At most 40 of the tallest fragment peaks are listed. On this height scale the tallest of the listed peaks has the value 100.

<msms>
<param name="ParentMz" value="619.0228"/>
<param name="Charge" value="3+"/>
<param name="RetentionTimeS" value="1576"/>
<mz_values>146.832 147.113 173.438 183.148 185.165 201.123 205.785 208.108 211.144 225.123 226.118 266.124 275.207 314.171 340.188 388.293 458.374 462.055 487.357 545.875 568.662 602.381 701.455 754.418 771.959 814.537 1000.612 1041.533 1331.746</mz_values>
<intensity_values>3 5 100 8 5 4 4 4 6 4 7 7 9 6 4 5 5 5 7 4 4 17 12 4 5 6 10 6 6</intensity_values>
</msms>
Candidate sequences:
- ANKPIETTGELVDVIKK: 0.99
Modified residues: none | Theoretical neutral mass: 1854.0462 Da | Bond coverage: 10 of 16 | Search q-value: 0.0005 | From protein: Ribosomal RNA small subunit methyltransferase H (rsmH, Q182Z2) | Species: Clostridioides difficile
Peak identities:
y1 147.11
y2 275.21
internal VDV 314.17
internal PIE 340.19
y3 388.29
y4 487.36
y5 602.38
y6 701.46
b7 754.42
y7 814.54
y9 1000.61
b10 1041.53
y12 1331.75

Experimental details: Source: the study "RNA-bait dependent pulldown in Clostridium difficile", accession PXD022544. This one is from Clostridioides difficile 630. Sample details: strain: 630; material: cell lysate; extract: RNA-bait pull-down eluate (streptavidin beads). Protein cleavage by trypsin. Tandem mass spectra were obtained on Orbitrap Fusion by means of HCD fragmentation.